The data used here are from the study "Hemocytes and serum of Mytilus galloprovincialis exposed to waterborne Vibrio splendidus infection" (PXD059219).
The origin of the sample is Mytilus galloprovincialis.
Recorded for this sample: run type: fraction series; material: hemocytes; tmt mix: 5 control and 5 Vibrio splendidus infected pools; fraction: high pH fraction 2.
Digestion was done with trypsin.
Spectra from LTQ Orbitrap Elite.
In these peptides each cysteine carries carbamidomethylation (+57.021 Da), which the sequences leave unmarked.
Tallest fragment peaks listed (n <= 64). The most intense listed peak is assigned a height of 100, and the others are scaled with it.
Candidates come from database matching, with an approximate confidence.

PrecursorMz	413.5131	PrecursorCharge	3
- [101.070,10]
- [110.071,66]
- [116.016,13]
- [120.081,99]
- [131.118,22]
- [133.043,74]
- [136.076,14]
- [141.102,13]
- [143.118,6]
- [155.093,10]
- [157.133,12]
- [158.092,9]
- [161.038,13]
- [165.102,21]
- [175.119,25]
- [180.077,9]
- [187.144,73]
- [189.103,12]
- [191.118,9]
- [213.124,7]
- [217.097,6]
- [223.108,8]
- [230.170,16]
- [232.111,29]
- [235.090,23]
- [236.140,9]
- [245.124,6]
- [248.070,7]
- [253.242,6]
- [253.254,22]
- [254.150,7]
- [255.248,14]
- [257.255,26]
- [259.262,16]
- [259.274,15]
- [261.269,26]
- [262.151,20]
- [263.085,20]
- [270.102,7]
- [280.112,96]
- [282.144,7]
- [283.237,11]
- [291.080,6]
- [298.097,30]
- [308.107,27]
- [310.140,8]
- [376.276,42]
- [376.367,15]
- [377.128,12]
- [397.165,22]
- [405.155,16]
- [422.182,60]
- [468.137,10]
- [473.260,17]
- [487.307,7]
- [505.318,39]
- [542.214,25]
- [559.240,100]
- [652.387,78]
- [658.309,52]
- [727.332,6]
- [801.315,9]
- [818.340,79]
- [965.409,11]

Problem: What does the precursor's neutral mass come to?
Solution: In daltons, 1237.517, from (m/z − 1.00728) × 3.

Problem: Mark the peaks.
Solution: y1 = 175.12, y2 = 262.15, y3 = 422.18, y4 = 559.24, y5 = 658.31, y6 = 818.34, y7 = 965.41, y1-NH3 = 158.09, y2-NH3 = 245.12, y3-NH3 = 405.16, y4-NH3 = 542.21, y6-NH3 = 801.32, internal-CVH = 397.17, internal-CFC = 468.14, immonium H = 110.07, immonium F = 120.08, immonium C(cam) = 133.04

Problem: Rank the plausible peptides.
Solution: LCFCVHCSR [firm]

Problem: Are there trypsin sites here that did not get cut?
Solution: No missed sites.